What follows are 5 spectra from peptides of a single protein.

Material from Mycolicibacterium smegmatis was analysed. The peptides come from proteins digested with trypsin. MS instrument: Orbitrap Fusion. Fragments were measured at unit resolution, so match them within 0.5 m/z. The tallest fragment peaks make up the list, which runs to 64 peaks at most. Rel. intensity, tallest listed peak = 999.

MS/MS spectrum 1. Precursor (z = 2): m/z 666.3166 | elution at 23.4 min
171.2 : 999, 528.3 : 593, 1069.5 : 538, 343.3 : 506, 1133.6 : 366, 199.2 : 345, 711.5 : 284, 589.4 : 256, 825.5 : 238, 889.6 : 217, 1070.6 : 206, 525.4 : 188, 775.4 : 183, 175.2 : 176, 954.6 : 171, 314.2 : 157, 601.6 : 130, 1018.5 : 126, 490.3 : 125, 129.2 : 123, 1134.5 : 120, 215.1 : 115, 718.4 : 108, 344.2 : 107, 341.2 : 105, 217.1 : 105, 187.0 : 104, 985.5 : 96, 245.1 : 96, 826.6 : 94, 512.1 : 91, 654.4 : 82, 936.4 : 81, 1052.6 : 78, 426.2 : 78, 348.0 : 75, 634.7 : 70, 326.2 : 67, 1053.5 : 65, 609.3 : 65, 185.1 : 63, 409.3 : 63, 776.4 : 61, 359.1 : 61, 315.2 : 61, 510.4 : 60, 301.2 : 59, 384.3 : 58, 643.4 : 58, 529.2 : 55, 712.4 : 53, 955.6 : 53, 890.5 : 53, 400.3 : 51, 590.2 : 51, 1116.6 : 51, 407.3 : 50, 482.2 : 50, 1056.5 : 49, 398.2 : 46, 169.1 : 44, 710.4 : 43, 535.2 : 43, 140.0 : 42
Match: VVDENGEVM[Oxidation]PAR, 99%
Annotated peaks: 171.2 -> a2+; 175.2 -> y1+; 199.2 -> b2+; 314.2 -> b3+; 326.2 -> y3-NH3+; 343.3 -> y3+; 426.2 -> b4-NH3+; 490.3 -> y4+; 589.4 -> y5+; 590.2 -> y5+ M+1; 718.4 -> y6+; 775.4 -> y7+; 776.4 -> y7+ M+1; 825.5 -> b8-NH3+; 826.6 -> b8-NH3+ M+1; 889.6 -> y8+; 890.5 -> y8+ M+1; 1018.5 -> y9+; 1069.5 -> b10-NH3+; 1070.6 -> b10-NH3+ M+1; 1116.6 -> y10-NH3+; 1133.6 -> y10+; 1134.5 -> y10+ M+1

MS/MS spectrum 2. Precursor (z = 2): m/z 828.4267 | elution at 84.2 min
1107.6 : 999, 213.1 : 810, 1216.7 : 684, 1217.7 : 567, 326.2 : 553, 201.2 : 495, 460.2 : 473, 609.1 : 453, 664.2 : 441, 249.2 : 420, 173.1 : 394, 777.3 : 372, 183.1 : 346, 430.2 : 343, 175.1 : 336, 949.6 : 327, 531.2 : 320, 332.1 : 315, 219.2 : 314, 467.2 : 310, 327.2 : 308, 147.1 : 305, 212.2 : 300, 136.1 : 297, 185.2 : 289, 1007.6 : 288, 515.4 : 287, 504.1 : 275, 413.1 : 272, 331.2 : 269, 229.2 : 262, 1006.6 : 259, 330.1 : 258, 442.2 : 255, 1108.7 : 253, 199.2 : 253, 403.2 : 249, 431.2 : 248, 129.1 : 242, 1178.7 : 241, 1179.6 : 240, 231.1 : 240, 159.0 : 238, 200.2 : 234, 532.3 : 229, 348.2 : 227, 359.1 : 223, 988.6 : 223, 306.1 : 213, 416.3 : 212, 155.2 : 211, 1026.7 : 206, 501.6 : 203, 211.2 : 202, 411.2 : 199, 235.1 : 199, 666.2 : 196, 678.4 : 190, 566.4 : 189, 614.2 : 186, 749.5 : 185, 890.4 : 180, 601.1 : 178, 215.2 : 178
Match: GTM[Oxidation]TAAPNFAYALLAK, 99%
Annotated peaks: 129.1 -> y1-H2O+; 136.1 -> imm Y; 147.1 -> y1+; 159.0 -> b2+; 306.1 -> b3+; 331.2 -> y3+; 460.2 -> b5-H2O+; 515.4 -> y5+; 531.2 -> b6-H2O+; 678.4 -> y6+; 749.5 -> y7+; 890.4 -> b9-NH3+; 1107.6 -> y10+; 1108.7 -> y10+ M+1; 1178.7 -> y11+

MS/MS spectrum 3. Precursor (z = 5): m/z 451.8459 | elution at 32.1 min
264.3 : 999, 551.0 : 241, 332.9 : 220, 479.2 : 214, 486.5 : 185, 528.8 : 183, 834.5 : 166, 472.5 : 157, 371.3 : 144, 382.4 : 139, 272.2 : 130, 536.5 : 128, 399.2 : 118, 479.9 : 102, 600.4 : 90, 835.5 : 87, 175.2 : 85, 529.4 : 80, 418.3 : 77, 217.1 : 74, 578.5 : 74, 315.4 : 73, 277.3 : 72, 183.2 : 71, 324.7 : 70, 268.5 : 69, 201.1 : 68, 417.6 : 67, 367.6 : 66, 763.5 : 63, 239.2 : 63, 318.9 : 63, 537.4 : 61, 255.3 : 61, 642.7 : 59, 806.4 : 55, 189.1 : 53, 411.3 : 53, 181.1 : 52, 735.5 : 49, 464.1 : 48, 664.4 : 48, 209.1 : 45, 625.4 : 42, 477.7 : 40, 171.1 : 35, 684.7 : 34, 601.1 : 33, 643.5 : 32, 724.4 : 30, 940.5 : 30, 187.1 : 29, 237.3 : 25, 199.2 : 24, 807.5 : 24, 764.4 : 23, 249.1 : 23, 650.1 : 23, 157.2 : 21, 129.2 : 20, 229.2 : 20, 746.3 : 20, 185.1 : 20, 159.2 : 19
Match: RIEHQVAHEVVSEVDVRPR, 99%
Annotated peaks: 129.2 -> a1+; 175.2 -> y1+; 264.3 -> y4++; 272.2 -> y2+; 332.9 -> b5++; 371.3 -> a3+ or y6++; 382.4 -> b6++; 399.2 -> b3+; 411.3 -> y3-NH3+; 479.2 -> y8++; 486.5 -> b8++; 528.8 -> y9++; 551.0 -> b9++; 578.5 -> y10++; 600.4 -> b10++; 625.4 -> y5-NH3+; 664.4 -> b5+; 763.5 -> b6+; 764.4 -> b6+ M+1; 834.5 -> b7+; 835.5 -> b7+ M+1; 940.5 -> y8-NH3+

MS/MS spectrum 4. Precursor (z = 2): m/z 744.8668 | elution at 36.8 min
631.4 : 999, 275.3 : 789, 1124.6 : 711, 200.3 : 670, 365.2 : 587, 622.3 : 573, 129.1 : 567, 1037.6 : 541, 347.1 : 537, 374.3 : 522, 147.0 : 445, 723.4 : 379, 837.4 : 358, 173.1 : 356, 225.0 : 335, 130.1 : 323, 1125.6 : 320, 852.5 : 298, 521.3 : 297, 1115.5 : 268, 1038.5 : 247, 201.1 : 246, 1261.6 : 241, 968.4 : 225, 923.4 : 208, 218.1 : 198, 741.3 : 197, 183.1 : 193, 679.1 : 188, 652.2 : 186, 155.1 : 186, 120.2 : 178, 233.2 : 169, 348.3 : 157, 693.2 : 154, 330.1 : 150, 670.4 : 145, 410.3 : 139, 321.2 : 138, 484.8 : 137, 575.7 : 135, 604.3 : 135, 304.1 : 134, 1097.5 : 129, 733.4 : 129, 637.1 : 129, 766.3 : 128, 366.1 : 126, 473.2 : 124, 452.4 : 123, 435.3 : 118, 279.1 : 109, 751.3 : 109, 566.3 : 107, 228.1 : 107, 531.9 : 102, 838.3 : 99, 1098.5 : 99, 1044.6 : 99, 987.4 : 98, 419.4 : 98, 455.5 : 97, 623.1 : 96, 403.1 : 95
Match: NIHSNAEAMFVGAK, 99%
Annotated peaks: 120.2 -> imm F; 129.1 -> y1-H2O+; 147.0 -> y1+; 200.3 -> a2+; 218.1 -> y2+; 228.1 -> b2+; 275.3 -> y3+; 347.1 -> b3-H2O+; 365.2 -> b3+; 366.1 -> b3+ M+1; 374.3 -> y4+; 419.4 -> b8++; 435.3 -> b4-NH3+; 452.4 -> b4+; 484.8 -> b9++; 521.3 -> y5+; 566.3 -> b5+; 631.4 -> y12++; 723.4 -> y7+; 766.3 -> b7+; 837.4 -> b8+; 838.3 -> b8+ M+1; 852.5 -> y8+; 923.4 -> y9+; 968.4 -> b9+; 1037.6 -> y10+; 1038.5 -> y10+ M+1; 1097.5 -> b10-H2O+; 1115.5 -> b10+; 1124.6 -> y11+; 1125.6 -> y11+ M+1; 1261.6 -> y12+

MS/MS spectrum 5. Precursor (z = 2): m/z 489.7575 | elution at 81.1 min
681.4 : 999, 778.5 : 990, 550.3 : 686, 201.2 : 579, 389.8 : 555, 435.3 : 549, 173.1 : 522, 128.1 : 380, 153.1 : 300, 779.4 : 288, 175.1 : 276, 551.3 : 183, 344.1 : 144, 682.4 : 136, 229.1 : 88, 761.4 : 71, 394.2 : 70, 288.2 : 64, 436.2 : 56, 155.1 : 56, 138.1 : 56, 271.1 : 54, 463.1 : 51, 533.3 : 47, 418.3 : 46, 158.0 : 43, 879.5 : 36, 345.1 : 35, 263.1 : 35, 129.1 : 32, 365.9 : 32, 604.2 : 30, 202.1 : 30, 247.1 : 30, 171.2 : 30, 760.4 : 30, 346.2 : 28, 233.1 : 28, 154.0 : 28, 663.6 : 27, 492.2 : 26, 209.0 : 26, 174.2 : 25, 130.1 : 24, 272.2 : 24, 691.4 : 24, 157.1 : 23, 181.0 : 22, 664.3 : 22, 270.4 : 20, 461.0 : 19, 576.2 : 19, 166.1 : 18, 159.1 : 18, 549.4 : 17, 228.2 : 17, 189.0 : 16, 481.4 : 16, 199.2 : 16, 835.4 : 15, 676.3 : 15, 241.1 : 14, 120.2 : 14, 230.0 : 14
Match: VTPMDFLR, 99%
Annotated peaks: 120.2 -> imm F; 157.1 -> y1-H2O+; 158.0 -> y1-NH3+; 173.1 -> a2+; 175.1 -> y1+; 201.2 -> b2+; 271.1 -> y2-NH3+; 288.2 -> y2+; 389.8 -> y6++; 418.3 -> y3-NH3+; 435.3 -> y3+; 436.2 -> y3+ M+1; 533.3 -> y4-NH3+; 550.3 -> y4+; 551.3 -> y4+ M+1; 681.4 -> y5+; 682.4 -> y5+ M+1; 691.4 -> b6+; 760.4 -> y6-H2O+; 761.4 -> y6-NH3+; 778.5 -> y6+; 779.4 -> y6+ M+1; 879.5 -> y7+

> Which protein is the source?
Putative ligase MSMEG_5435/MSMEI_5285 (MSMEG_5435, A0R3D6).

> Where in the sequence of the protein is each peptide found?
NIHSNAEAMFVGAK (176-189), VTPMDFLR (226-233), GTMTAAPNFAYALLAK (247-262), VVDENGEVMPAR (373-384), RIEHQVAHEVVSEVDVRPR (498-516).

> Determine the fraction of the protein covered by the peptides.
Covered residues: 69/545 (13%).